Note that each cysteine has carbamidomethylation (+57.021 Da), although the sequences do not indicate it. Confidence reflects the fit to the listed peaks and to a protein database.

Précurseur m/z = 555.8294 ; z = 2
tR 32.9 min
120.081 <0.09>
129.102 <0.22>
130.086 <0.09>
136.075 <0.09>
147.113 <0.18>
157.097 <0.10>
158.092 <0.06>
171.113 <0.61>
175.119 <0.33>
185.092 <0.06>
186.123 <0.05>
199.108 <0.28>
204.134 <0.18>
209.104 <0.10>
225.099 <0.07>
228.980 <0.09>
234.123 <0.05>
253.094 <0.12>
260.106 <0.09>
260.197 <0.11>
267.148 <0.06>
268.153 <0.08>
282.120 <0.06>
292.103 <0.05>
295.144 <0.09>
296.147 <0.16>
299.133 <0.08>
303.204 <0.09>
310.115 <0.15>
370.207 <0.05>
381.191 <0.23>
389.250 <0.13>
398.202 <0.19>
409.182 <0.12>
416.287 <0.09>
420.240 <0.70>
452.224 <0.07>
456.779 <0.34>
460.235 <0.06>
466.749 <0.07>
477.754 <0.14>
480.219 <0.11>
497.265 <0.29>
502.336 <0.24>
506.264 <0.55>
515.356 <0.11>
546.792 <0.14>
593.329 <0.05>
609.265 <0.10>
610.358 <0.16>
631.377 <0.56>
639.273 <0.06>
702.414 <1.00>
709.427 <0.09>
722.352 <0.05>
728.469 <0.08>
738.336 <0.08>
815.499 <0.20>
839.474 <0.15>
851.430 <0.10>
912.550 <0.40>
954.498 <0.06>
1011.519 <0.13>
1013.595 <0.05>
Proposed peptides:
- PTPSNVVLVGK: almost certain
Modifications: none
Precursor error: -0.2 ppm
Intensity explained: 32%
Bonds covered: 9 of 10
Peak assignments: 129.102 = y1-H2O | 130.086 = y1-NH3 | 147.113 = y1 | 171.113 = a2 | 186.123 = y2-H2O | 199.108 = b2 | 204.134 = y2 | 299.133 = int PSN | 303.204 = y3 | 398.202 = int PSNV | 416.287 = y4 | 456.779 = y9²⁺ | 515.356 = y5 | 610.358 = int PSNVVL | 728.469 = y7 | 815.499 = y8 | 912.550 = y9 | 1013.595 = y10

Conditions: Sample details: organism: Metallosphaera javensis; material: whole cells; treatment: none (host monoculture). Protein cleavage by trypsin. The measurements used Orbitrap Exploris 480 as the mass spectrometer and HCD for fragmentation.